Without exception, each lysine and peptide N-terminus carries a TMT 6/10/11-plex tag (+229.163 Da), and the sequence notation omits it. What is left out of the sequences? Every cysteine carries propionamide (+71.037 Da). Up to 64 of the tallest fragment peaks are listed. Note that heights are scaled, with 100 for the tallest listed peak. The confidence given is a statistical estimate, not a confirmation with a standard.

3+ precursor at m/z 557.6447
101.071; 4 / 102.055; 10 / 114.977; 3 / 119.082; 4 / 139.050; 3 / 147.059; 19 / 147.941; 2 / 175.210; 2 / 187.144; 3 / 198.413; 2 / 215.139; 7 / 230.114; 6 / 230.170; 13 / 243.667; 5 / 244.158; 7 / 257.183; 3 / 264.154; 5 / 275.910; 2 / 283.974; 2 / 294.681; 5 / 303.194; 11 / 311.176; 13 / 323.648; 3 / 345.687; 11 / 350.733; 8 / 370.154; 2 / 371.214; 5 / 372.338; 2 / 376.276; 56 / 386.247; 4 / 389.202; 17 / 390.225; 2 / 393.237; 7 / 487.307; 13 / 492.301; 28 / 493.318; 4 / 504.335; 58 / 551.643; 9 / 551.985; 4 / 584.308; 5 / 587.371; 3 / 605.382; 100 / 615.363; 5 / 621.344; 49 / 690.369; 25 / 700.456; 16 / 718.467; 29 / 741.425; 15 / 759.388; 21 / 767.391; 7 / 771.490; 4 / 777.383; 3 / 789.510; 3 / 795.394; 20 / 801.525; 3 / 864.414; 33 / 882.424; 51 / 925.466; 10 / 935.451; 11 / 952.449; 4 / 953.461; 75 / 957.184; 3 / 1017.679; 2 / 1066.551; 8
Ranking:
1) YVECSALTQK	99%
Modifications: only the fixed ones
Share of listed intensity explained: 77%
Cleavages seen: 9 of 9
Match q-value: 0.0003
Measured neutral mass: 1669.912 Da
Assigned peaks: {"immonium Q": 101.071, "immonium E": 102.055, "LT-CO internal": 187.144, "LT internal": 215.139, "TQ internal": 230.114, "cleaved tag": 230.170, "y2-NH3++": 244.158, "y3-NH3++": 294.681, "y3++": 303.194, "y4-H2O++": 350.733, "y1": 376.276, "y5-H2O++": 386.247, "b1": 393.237, "y2-NH3": 487.307, "b2": 492.301, "y2": 504.335, "precursor-H2O+++": 551.643, "y3-H2O": 587.371, "y3": 605.382, "b3": 621.344, "y4-H2O": 700.456, "y4": 718.467, "a4": 767.391, "y5-H2O": 771.490, "b4-H2O": 777.383, "y5": 789.510, "b4": 795.394, "b5-H2O": 864.414, "b5": 882.424, "a6": 925.466, "b6-H2O": 935.451, "b6": 953.461, "b7": 1066.551}

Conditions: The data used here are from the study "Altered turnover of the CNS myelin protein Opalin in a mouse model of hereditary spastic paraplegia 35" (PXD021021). In terms of species, the sample is from Mus musculus. Experimental condition: material: brain myelin; mixed conditions: wild type and FA2H knockout at 6, 13 and 17 months. The digest was prepared with trypsin. Measured on LTQ Orbitrap Velos. Peaks come from MaxQuant's processed lists, in which most multiply charged fragments are given as 1+.